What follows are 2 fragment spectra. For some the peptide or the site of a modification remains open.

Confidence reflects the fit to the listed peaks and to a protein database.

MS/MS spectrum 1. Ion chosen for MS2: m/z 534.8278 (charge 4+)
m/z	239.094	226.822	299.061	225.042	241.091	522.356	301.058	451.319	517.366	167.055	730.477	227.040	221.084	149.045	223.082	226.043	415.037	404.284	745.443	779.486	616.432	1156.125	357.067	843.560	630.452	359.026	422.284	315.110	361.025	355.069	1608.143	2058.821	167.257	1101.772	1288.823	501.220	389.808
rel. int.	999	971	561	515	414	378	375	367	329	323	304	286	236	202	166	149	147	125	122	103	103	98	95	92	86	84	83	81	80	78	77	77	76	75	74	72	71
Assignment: (tmtpro)-VLVNLVDNSVSAVAK(tmtpro) (uncertain) / (tmtpro)-VIVNLVDNSVSAVAK(tmtpro) (outside chance)
The sequence fits with Ile and with Leu.
Precursor neutral mass: 2135.282 Da
Fragment ions, assuming the first:
ion	m/z
b(1)	404.284
y(1)	451.319
b(2)	517.366
y(2)	522.356
b(3)	616.432
b(4)	730.477
y(5)	779.486
b(5)	843.560

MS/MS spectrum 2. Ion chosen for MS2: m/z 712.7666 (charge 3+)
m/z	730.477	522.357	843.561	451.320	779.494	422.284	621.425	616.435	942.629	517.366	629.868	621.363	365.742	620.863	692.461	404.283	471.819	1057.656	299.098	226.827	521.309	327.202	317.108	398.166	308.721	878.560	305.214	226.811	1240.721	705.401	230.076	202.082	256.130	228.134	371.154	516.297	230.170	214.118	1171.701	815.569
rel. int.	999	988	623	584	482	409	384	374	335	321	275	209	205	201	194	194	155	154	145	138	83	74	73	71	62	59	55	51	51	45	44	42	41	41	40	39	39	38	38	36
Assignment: (tmtpro)-VLVNLVDNSVSAVAK(tmtpro) (favoured) / (tmtpro)-VIVNLVDNSVSAVAK(tmtpro) (outside chance)
The sequence fits with Ile and with Leu.
Precursor neutral mass: 2135.278 Da
Fragment ions, assuming the first:
ion	m/z
NS internal	202.082
VN internal	214.118
NL internal	228.134
DN internal	230.076
DNS-H2O internal	299.098
intact tag	305.214
DNS internal	317.108
LVN internal	327.202
b(1)	404.283
y(1)	451.320
b(2)	517.366
y(2)	522.357
b(3)	616.435
y(3)	621.425
y(4)	692.461
b(4)	730.477
y(5)	779.494
a(5)	815.569
b(5)	843.561
y(6)	878.560
b(6)	942.629
b(7)	1057.656
b(8)	1171.701
b(9)-H2O	1240.721

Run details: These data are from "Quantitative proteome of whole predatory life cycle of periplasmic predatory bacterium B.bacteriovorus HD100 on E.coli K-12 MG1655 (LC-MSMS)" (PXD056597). Organism(s): Bdellovibrio bacteriovorus HD100. Conditions of this sample: strain: HD100 and K-12 MG1655; material: cell pellet; genotype: wild type; medium: Ca/HEPES buffer. Proteins were subjected to digestion with trypsin. Instrument | Orbitrap Fusion Lumos.